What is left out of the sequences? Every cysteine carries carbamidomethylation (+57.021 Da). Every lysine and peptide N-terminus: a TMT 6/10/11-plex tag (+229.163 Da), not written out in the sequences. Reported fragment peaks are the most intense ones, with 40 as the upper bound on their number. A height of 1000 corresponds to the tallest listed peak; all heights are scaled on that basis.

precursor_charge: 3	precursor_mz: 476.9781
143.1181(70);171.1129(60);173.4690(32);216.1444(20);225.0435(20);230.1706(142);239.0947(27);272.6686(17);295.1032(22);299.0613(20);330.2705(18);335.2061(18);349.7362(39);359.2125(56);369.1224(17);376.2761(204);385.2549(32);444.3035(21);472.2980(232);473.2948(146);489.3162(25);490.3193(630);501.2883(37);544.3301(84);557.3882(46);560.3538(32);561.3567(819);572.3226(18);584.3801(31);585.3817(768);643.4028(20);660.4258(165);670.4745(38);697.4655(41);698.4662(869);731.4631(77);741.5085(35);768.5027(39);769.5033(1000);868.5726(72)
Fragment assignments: 143.12 (internal-AV-CO); 171.11 (internal-AV); 230.17 (tag ion); 272.67 (y3-NH3++); 359.21 (b1); 376.28 (y1); 444.30 (a2); 472.30 (b2); 473.29 (y2-NH3); 490.32 (y2); 544.33 (y3-NH3); 557.39 (a3); 561.36 (y3); 585.38 (b3); 643.40 (y4-NH3); 660.43 (y4); 670.47 (a4); 698.47 (b4); 731.46 (y5); 741.51 (a5); 769.50 (b5); 868.57 (b6)
Leading candidate: ELLLAVANK (99%)
Elemental formula: C60[13C]8H119N13[15N]2O17; Share of listed intensity explained: 92%; Backbone bonds with an ion: 8 of 8; Order taken from the database: none

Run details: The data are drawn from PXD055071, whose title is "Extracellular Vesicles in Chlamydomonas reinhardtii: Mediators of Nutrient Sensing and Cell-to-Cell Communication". The biological material was derived from Chlamydomonas reinhardtii. Recorded for this sample: material: extracellular vesicles from culture medium. The proteins had been digested by trypsin. These are HCD spectra acquired on Orbitrap Fusion.